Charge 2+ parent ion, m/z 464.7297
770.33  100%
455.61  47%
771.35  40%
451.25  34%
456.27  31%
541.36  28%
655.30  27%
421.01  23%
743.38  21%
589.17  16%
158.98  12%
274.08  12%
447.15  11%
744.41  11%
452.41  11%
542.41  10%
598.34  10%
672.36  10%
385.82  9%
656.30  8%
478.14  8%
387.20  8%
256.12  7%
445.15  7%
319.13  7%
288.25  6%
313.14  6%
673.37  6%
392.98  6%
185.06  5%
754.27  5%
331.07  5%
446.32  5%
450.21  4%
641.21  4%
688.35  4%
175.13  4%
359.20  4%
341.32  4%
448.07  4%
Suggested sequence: SADGFYIR (99%)
Modified residues: none
Elemental formula: C42H61N11O13
Theoretical neutral mass: 927.4450 Da
Matched intensity: 62%
Source protein: Glucose-1-phosphate adenylyltransferase (KP509_28G042900, A0A8T2RD98)
Residues: 501-508
Neutral mass: 927.445 Da
Order taken from the database: S1-A2
Fragment assignments: b2+ (158.98); y1+ (175.13); b3-H2O+ (256.12); b3+ (274.08); y2+ (288.25); b4-H2O+ (313.14); b4+ (331.07); y6++ (385.82); a5+ (450.21); y3+ (451.25); y3+ isotope (452.41); prec-H2O++ (455.61); b5+ (478.14); y4+ (598.34); b6+ (641.21); y5+ (655.30); y5+ isotope (656.30); b7+ (754.27); y6+ (770.33); y6+ isotope (771.35)

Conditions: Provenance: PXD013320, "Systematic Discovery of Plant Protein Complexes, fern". Species sampled: Ceratopteris richardii. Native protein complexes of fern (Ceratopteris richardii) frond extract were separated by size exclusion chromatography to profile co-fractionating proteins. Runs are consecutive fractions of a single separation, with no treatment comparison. The sample: run type: fraction series; material: frond extract; extract: native extract, size exclusion chromatography. The digestion used trypsin. The instrument used was Orbitrap Fusion. Low-resolution MS/MS; allow 0.5 m/z on fragment masses.